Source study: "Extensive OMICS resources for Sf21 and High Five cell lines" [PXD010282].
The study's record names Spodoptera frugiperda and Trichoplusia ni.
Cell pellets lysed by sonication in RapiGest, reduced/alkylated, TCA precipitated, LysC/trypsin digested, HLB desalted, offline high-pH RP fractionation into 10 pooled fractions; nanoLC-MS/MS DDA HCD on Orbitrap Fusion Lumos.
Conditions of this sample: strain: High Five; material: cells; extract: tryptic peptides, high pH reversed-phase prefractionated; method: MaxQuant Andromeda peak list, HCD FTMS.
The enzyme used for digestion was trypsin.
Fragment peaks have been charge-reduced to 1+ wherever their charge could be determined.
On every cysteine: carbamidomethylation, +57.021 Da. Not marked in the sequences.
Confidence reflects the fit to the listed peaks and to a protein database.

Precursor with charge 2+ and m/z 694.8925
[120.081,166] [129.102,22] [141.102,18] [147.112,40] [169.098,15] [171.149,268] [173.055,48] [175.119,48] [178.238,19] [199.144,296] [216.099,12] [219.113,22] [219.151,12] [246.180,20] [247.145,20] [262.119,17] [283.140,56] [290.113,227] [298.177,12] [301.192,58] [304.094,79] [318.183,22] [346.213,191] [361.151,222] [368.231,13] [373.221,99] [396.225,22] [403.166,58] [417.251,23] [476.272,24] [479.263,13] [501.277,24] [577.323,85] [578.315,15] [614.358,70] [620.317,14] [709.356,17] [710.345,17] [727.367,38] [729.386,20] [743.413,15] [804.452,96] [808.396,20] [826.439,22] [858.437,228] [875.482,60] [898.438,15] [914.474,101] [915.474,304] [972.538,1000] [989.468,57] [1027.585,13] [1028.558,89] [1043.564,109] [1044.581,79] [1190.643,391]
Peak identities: y1+ +K = 147.112 | y2+ +V = 246.180 | y4+ +TE = 476.272 | y5+ +T = 577.323 | y7+ +NI = 804.452 | y8+ +A = 875.482 | y9+ +P = 972.538 | y10+ +A = 1043.564 | y11+ +F = 1190.643 | b2+ +VV = 199.144 | b3+ +F = 346.213 | b4+ +A = 417.251 | y1-H2O+ = 129.102 | a2+ = 171.149 | int(AP-CO) = 141.102 | int(AP) = 169.098 | int(FA) = 219.113 | int(VF-CO) = 219.151 | int(VF) = 247.145 | int(PAN) = 283.140 | int(VFA) = 318.183 | int(PANI) = 396.225 | imm F = 120.081
Best candidate: VVFAPANITTEVK
Confidence: 0.99
Other possibilities: n/a
Modifications: none
Monoisotopic mass: 1387.7711 Da
Intensity explained: 59%
Bonds covered: 9 of 12
Order not shown by the fragments: N7-I8, T10-E11